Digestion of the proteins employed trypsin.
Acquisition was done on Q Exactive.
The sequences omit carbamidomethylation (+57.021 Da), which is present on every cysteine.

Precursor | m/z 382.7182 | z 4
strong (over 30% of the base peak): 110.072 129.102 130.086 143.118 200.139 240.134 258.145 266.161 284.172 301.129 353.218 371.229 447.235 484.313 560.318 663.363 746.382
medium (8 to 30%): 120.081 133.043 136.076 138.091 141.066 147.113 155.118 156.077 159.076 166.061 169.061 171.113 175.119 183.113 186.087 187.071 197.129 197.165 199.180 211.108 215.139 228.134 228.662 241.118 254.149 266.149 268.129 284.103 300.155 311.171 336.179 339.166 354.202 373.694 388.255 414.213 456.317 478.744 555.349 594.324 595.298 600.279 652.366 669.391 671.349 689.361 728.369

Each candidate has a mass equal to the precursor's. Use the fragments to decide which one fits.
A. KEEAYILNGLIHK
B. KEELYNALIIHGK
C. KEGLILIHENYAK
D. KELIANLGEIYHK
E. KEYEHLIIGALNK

The answer is KELIANLGEIYHK, option D.

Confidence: very strong
Peak assignments: imm(H) (110.072) | y1-H2O+ (129.102) | y1-NH3+ (130.086) | imm(Y) (136.076) | LG-CO internal (143.118) | y1+ (147.113) | GE-CO internal (159.076) | GE-H2O internal (169.061) | LG internal (171.113) | AN internal (186.087) | GE internal (187.071) | NL-CO internal (200.139) | NL internal (228.134) | b2-H2O+ (240.134) | b2-NH3+ (241.118) | b2+ (258.145) | y2-H2O+ (266.161) | y2+ (284.172) | LGE internal (300.155) | YH internal (301.129) | y5-H2O++ (336.179) | b3-H2O+ (353.218) | b3-NH3+ (354.202) | b3+ (371.229) | y6++ (373.694) | IYH internal (414.213) | y3+ (447.235) | a4+ (456.317) | y8-NH3++ (478.744) | b4+ (484.313) | b5+ (555.349) | y4+ (560.318) | b6-NH3+ (652.366) | b6+ (669.391) | y5-H2O+ (671.349) | y5+ (689.361) | y6-H2O+ (728.369) | y6+ (746.382)